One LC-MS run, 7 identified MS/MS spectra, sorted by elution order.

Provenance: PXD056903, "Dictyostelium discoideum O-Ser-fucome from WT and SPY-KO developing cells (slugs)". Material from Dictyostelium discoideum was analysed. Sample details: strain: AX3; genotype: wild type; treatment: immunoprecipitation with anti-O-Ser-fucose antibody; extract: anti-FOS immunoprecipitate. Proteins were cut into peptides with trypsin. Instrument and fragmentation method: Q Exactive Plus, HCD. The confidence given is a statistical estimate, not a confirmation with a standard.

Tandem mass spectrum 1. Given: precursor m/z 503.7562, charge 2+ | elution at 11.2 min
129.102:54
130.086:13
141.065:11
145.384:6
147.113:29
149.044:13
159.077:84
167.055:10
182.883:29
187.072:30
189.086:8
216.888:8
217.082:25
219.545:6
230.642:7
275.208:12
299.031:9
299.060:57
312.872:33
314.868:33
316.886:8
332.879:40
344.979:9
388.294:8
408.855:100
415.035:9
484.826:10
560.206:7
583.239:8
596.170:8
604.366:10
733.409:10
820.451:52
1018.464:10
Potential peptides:
1. DASETDIKK	0.95
Bonds covered: 6 of 8
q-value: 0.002
Taxon: Dictyostelium discoideum
What each peak is:
y1	147.113
y2	275.208
y3	388.294
y5	604.366
y6	733.409
b2	187.072
y1-18	129.102
y1-17	130.086
a2	159.077

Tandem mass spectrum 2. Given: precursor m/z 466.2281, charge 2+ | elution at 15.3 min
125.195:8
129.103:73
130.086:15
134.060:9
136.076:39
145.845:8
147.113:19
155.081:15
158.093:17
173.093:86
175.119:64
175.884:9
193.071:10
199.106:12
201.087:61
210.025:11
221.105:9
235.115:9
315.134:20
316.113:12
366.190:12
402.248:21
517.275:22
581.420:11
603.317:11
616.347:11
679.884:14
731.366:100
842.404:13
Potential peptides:
1. AEDVDQVR	0.90
Bonds covered: 5 of 7
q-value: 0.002
Taxon: Dictyostelium discoideum
What each peak is:
y1	175.119
y3	402.248
y4	517.275
y5	616.347
y6	731.366
y6(2+)	366.190
b2	201.087
b3	316.113
y1-17	158.093
y7-18	842.404
a2	173.093

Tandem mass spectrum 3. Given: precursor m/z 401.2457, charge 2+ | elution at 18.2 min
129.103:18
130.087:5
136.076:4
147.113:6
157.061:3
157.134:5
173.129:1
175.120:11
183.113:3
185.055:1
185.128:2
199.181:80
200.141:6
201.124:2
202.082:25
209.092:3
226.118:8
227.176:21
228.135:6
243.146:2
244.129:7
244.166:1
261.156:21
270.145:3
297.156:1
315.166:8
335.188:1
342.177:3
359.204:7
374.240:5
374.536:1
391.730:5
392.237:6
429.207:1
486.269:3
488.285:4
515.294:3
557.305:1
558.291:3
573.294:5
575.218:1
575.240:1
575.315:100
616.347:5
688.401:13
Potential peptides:
1. LISNINK	0.98
Bonds covered: 6 of 6
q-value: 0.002
What each peak is:
y1	147.113
y2	261.156
y3	374.240
y4	488.285
y5	575.315
y6	688.401
b2	227.176
y1-18	129.103
y1-17	130.087
y2-18	243.146
y2-17	244.129
y5-18	557.305
y5-17	558.291
a2	199.181
precursor-18(2+)	392.237
int. IS-28	173.129
int. IS-18	183.113
int. NI-28	200.141
int. IS	201.124
int. SN	202.082
int. NI	228.135
int. ISN-18	297.156
int. ISN	315.166
int. NIN	342.177
int. SNIN	429.207

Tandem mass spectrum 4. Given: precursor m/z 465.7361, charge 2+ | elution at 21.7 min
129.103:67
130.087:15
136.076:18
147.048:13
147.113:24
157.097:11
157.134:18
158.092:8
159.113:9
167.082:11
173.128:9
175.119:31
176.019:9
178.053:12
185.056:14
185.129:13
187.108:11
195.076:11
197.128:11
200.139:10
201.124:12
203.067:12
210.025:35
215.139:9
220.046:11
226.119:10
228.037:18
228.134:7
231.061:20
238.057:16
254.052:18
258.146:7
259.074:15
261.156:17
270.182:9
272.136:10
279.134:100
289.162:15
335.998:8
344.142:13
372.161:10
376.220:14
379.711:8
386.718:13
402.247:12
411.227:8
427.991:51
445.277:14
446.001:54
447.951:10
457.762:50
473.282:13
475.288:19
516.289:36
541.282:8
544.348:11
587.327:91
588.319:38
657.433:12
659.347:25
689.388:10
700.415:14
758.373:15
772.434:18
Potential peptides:
1. DDIANINR	0.95
Bonds covered: 6 of 7
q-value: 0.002
Taxon: Dictyostelium discoideum
What each peak is:
y1	175.119
y2	289.162
y3	402.247
y4	516.289
y5	587.327
y6	700.415
b2	231.061
b3	344.142
y1-17	158.092
y2-17	272.136
a2	203.067

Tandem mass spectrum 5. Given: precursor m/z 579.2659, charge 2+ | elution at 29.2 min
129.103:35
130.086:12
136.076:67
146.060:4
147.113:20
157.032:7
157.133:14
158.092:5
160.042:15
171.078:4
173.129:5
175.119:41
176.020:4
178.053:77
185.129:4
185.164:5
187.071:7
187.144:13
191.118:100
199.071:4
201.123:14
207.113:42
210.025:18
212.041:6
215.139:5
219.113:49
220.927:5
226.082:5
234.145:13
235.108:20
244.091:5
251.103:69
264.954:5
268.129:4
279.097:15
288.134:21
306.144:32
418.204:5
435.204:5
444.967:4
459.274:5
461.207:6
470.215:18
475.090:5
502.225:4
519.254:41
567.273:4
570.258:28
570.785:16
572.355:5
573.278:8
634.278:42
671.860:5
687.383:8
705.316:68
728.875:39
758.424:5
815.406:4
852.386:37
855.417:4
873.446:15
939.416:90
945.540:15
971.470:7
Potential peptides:
1. AFSFADTQDR	0.99
Bonds covered: 7 of 9
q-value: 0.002
Taxon: Dictyostelium discoideum
What each peak is:
y1	175.119
y3	418.204
y4	519.254
y5	634.278
y6	705.316
y7	852.386
y8	939.416
y8(2+)	470.215
b2	219.113
b3	306.144
y1-17	158.092
y4-17	502.225
y8-18(2+)	461.207
b3-18	288.134
b4-18	435.204
a2	191.118
precursor-18(2+)	570.258
int. AD	187.071
int. FS-28	207.113
int. FS	235.108
int. QD	244.091

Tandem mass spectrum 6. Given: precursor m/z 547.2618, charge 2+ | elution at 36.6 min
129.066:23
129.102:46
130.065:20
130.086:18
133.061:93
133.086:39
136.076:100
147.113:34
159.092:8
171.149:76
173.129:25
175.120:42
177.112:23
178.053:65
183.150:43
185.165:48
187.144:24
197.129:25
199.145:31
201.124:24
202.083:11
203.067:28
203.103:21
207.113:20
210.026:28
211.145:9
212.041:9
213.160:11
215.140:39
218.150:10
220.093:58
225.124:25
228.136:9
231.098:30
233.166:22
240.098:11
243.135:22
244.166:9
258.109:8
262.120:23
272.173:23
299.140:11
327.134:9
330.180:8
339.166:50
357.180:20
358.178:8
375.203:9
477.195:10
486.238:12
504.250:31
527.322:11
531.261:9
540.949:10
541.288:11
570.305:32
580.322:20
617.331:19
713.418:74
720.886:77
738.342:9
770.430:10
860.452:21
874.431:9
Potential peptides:
1. EINFIEQSN	0.90
Bonds covered: 6 of 8
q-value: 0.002
Taxon: Dictyostelium discoideum
What each peak is:
y1	133.061
y2	220.093
y4	477.195
b2	243.135
b3	357.180
b4	504.250
b5	617.331
b7	874.431
y2-18	202.083
y2-17	203.067
b2-18	225.124
b3-18	339.166
b4-18	486.238
a2	215.140
int. INF	375.203

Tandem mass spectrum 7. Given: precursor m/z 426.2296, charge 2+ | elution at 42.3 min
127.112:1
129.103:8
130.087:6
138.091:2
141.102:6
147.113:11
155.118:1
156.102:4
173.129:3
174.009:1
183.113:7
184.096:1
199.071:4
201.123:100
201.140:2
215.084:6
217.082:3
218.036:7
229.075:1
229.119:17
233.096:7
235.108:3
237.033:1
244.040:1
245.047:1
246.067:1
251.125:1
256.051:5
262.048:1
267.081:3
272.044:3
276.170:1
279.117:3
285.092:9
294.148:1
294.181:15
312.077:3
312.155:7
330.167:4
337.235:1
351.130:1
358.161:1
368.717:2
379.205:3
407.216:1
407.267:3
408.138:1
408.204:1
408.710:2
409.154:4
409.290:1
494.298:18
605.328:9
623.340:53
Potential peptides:
1. DLESLFK	0.95
Bonds covered: 6 of 6
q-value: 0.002
What each peak is:
y1	147.113
y2	294.181
y3	407.267
y4	494.298
y5	623.340
y6(2+)	368.717
b2	229.119
b3	358.161
y1-18	129.103
y1-17	130.087
y2-18	276.170
y5-18	605.328
a2	201.123
a3	330.167
int. ES-18	199.071
int. ES	217.082